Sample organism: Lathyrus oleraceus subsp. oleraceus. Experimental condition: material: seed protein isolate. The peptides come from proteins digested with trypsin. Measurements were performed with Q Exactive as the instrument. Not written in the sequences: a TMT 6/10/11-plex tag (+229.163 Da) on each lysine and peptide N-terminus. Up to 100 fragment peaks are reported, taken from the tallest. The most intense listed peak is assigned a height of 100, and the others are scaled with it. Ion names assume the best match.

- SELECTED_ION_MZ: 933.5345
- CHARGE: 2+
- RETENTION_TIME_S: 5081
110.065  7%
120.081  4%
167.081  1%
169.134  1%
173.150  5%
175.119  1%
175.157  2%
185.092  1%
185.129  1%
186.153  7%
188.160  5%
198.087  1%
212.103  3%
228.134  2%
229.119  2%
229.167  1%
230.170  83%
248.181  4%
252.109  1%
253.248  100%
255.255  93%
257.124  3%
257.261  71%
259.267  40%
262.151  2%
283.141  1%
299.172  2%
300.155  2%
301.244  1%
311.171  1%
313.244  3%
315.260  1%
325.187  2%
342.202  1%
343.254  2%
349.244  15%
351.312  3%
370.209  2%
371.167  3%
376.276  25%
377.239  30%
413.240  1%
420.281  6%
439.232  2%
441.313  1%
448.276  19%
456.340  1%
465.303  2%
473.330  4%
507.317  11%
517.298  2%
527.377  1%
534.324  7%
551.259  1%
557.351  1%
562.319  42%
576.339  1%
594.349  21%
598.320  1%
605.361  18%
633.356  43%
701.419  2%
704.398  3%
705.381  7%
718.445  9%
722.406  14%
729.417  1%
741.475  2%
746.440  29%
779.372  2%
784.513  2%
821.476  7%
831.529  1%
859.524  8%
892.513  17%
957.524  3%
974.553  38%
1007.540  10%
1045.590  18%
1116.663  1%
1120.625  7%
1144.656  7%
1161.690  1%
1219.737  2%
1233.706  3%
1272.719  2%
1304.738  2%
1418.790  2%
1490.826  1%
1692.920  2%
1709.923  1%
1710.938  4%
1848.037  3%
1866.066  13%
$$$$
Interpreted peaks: 376.276 = y_1, 507.317 = y_2, 594.349 = y_3, 722.406 = y_4, 821.476 = y_5, 892.513 = y_6, 1007.540 = y_7, 1120.625 = y_8, 1233.706 = y_9, 1304.738 = y_10, 1418.790 = y_11, 377.239 = b_1, 448.276 = b_2, 562.319 = b_3, 633.356 = b_4, 746.440 = b_5, 859.524 = b_6, 974.553 = b_7, 1045.590 = b_8, 1144.656 = b_9, 1272.719 = b_10, 576.339 = y_3-H2O, 704.398 = y_4-H2O, 705.381 = y_4-NH3, 729.417 = b_5-NH3, 957.524 = b_7-NH3, 349.244 = a_1, 420.281 = a_2, 534.324 = a_3, 605.361 = a_4, 718.445 = a_5, 831.529 = a_6, 1116.663 = a_9, 1866.066 = parent, 185.129 = int(AL), 228.134 = int(VQ), 229.119 = int(LD), 257.124 = int(ANA), 299.172 = int(NAL), 300.155 = int(LDA), 342.202 = int(LLD), 370.209 = int(ANAL), 413.240 = int(ALLD), 120.081 = imm. F, 230.170 = tag ion
Top candidate: FANALLDAVQSMK
Certainty: 99%
Chemical formula: C78[13C]8H142N18[15N]2O23S
Calculated mass: 1865.0487 Da
Share of listed intensity explained: 57%
Bonds covered: 12 of 12
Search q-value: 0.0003
Species: Pisum sativum
Order taken from the database: none